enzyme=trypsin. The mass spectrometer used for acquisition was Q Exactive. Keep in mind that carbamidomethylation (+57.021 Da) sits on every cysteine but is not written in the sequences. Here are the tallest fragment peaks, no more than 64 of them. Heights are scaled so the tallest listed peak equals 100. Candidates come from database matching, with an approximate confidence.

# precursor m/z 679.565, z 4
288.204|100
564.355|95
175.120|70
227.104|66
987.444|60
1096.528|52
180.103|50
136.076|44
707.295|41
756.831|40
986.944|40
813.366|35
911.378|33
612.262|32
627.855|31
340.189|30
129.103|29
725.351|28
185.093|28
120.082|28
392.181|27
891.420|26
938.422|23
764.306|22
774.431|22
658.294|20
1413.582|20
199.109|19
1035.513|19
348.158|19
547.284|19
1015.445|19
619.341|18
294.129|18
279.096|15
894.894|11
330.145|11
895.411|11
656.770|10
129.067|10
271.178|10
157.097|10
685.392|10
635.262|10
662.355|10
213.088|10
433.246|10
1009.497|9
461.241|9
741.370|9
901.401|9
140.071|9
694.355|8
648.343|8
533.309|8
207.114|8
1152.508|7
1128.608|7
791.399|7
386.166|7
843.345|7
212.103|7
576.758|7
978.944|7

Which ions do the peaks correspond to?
{"y1": 175.12, "y2": 288.20, "y5": 547.28, "y7": 741.37, "y8": 901.40, "y9": 1015.45, "y10": 1152.51, "y10 2+": 576.76, "y11 2+": 656.77, "y12": 1413.58, "y12 2+": 707.30, "y13 2+": 756.83, "y14 2+": 813.37, "y15 2+": 894.89, "y16 2+": 938.42, "y17 2+": 986.94, "y17 3+": 658.29, "y2-NH3": 271.18, "b2-H2O": 212.10, "b2-NH3": 213.09, "b4-H2O": 386.17, "b6-H2O": 612.26, "b7-H2O": 725.35, "b17-H2O 2+": 978.94, "internal-SP-CO": 157.10, "internal-SP": 185.09, "internal-PE-CO": 199.11, "internal-PE": 227.10, "internal-PSY-H2O": 330.15, "internal-PEL": 340.19, "internal-PSY": 348.16, "internal-LPSY": 461.24, "immonium Y": 136.08, "y17 2+ 13C": 987.44}

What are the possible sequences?
QTSSPELPSYIVTCHNCGHGSDLR
Estimated confidence: secure, 99%